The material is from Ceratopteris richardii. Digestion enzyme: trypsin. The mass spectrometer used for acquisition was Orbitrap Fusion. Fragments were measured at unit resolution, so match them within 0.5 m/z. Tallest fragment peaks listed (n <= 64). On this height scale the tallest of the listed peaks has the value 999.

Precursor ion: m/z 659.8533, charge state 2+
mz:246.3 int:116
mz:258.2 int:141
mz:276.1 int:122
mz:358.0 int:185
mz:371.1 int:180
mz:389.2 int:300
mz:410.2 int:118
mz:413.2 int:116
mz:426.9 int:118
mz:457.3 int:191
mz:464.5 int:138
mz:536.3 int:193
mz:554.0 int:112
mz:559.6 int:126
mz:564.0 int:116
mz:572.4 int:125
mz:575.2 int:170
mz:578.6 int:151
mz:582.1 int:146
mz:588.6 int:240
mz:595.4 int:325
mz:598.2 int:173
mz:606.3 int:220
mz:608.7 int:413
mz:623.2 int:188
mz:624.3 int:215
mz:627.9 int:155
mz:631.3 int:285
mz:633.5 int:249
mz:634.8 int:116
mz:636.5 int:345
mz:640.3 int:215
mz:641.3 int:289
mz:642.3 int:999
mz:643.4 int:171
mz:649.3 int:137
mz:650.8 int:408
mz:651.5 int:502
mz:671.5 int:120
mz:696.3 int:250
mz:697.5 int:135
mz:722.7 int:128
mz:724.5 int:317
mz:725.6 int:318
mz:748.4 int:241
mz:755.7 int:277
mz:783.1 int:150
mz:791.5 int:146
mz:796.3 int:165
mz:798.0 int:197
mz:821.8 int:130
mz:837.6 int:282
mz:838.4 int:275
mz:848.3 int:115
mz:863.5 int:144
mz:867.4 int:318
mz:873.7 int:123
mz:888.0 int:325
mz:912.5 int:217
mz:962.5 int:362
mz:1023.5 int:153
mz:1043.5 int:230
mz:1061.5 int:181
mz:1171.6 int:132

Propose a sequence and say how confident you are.
* [-17.0265]-QLAGEITSFLTR, firm

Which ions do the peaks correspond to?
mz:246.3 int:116 [?]
mz:258.2 int:141 [y2-H2O]
mz:276.1 int:122 [y2]
mz:358.0 int:185 [?]
mz:371.1 int:180 [?]
mz:389.2 int:300 [y3]
mz:410.2 int:118 [?]
mz:413.2 int:116 [?]
mz:426.9 int:118 [?]
mz:457.3 int:191 [?]
mz:464.5 int:138 [?]
mz:536.3 int:193 [y4]
mz:554.0 int:112 [?]
mz:559.6 int:126 [?]
mz:564.0 int:116 [?]
mz:572.4 int:125 [?]
mz:575.2 int:170 [?]
mz:578.6 int:151 [?]
mz:582.1 int:146 [?]
mz:588.6 int:240 [?]
mz:595.4 int:325 [b6]
mz:598.2 int:173 [?]
mz:606.3 int:220 [y5-NH3]
mz:608.7 int:413 [?]
mz:623.2 int:188 [y5]
mz:624.3 int:215 [?]
mz:627.9 int:155 [?]
mz:631.3 int:285 [?]
mz:633.5 int:249 [?]
mz:634.8 int:116 [?]
mz:636.5 int:345 [?]
mz:640.3 int:215 [?]
mz:641.3 int:289 [?]
mz:642.3 int:999 [?]
mz:643.4 int:171 [?]
mz:649.3 int:137 [?]
mz:650.8 int:408 [p-H2O++]
mz:651.5 int:502 [?]
mz:671.5 int:120 [?]
mz:696.3 int:250 [b7]
mz:697.5 int:135 [?]
mz:722.7 int:128 [?]
mz:724.5 int:317 [y6]
mz:725.6 int:318 [?]
mz:748.4 int:241 [?]
mz:755.7 int:277 [?]
mz:783.1 int:150 [?]
mz:791.5 int:146 [?]
mz:796.3 int:165 [?]
mz:798.0 int:197 [?]
mz:821.8 int:130 [?]
mz:837.6 int:282 [y7]
mz:838.4 int:275 [?]
mz:848.3 int:115 [?]
mz:863.5 int:144 [?]
mz:867.4 int:318 [?]
mz:873.7 int:123 [?]
mz:888.0 int:325 [?]
mz:912.5 int:217 [b9-H2O]
mz:962.5 int:362 [?]
mz:1023.5 int:153 [y9]
mz:1043.5 int:230 [b10]
mz:1061.5 int:181 [?]
mz:1171.6 int:132 [?]

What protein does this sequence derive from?
Uncharacterized protein (KP509_22G072900, A0A8T2S6C3), residues 142 to 153.